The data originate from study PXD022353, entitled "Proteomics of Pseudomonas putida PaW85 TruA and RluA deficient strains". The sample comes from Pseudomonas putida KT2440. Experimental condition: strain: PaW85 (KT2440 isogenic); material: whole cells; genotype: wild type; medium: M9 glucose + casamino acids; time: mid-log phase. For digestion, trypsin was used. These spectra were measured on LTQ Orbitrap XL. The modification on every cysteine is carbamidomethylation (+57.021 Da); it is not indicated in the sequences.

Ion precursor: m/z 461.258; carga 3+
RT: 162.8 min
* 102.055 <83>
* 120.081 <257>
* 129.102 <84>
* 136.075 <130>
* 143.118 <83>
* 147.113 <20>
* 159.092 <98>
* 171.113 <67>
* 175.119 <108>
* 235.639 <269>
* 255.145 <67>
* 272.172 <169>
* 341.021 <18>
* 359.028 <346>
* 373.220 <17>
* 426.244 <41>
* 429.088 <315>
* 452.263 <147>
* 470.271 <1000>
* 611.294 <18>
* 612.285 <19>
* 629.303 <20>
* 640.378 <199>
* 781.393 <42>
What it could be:
1. QVWQSLGIPTPR (99%)
PTMs: none
Calculated monoisotopic mass: 1380.7514 Da
Explained intensity: 64%
Backbone bonds with an ion: 6 of 11
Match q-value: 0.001
Source protein: D-alanine--D-alanine ligase B (ddlB, Q88N74)
Position in protein: 117-128
Protein's organism: Pseudomonas putida
Matched peaks: [(143.118, "internal LG-CO"), (159.092, "imm W"), (171.113, "internal LG"), (175.119, "y1"), (235.639, "y4^2+"), (255.145, "y2-NH3"), (272.172, "y2"), (373.220, "y3"), (452.263, "y4-H2O"), (470.271, "y4"), (611.294, "b5-H2O"), (629.303, "b5"), (640.378, "y6"), (781.393, "b7-H2O")]